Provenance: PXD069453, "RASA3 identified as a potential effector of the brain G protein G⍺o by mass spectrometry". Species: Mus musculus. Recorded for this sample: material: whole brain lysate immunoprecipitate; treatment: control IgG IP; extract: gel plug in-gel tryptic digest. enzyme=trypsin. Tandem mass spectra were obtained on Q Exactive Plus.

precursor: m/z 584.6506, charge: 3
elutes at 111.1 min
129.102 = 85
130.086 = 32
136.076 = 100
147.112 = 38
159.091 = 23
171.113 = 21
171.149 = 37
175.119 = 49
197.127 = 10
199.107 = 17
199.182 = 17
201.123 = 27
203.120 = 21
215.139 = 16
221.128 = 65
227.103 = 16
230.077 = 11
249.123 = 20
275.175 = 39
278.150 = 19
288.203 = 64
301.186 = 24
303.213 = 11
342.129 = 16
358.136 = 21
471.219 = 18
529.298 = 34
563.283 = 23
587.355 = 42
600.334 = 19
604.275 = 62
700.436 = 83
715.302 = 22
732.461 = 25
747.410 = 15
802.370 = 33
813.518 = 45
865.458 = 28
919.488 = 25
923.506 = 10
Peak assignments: 147.112 = y1, 604.275 = y5, 802.370 = y7, 732.461 = b6, 129.102 = y1-H2O, 130.086 = y1-NH3, 136.076 = Imm-Y
Best match: KIILTYFAPTPEAC[Carbamidomethyl]K 0.85
Modified residues: carbamidomethylation on C14 | Cleavages seen: 4 of 14 | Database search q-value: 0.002 | Protein match: FERM domain-containing protein 5 (Frmd5, Q6P5H6) | Residues: 267-281 | Species: Mus musculus | Order taken from the database: K1-Y6, F7-A8, P9-T10, P11-C14